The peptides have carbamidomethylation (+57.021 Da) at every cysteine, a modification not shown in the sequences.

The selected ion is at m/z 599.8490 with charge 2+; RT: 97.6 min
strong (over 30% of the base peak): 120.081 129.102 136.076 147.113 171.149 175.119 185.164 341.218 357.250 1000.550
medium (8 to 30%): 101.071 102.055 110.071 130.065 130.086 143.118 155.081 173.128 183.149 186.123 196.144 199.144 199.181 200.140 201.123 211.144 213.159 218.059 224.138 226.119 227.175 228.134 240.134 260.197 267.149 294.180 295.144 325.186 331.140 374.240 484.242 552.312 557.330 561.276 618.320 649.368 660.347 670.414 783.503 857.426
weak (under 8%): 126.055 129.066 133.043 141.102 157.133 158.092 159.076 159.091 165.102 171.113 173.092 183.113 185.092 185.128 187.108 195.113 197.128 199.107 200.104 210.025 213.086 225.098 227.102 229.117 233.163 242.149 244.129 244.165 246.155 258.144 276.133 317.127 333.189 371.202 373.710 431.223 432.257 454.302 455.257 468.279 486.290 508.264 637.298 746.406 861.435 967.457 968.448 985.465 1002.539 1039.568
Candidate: VVGCLIAEPIK
Posterior probability: 99%
Calculated mass: 1197.6791 Da
Error: +3.6 ppm
Measured neutral mass: 1197.683 Da
Order taken from the database: G3-C4
Peak assignments: 102.055 E immonium; 129.102 y1-H2O+; 130.086 y1-NH3+; 133.043 C(cam) immonium; 147.113 y1+; 171.149 a2+; 199.144 b2+; 260.197 y2+; 317.127 int(VGC); 357.250 y3+; 468.279 y4-H2O+; 486.290 y4+; 557.330 y5+; 670.414 y6+; 783.503 y7+; 1000.550 y9+

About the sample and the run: The sample was taken from Homo sapiens. Recorded for this sample: strain: primary erythroid progenitor (CFU-E) cells; material: whole cell lysate; clinical group: healthy donor; treatment: unstimulated, growth factor deprived; method: label-free LC-MS/MS, Q Exactive. The peptides result from digestion with trypsin. The spectra were recorded with HCD fragmentation.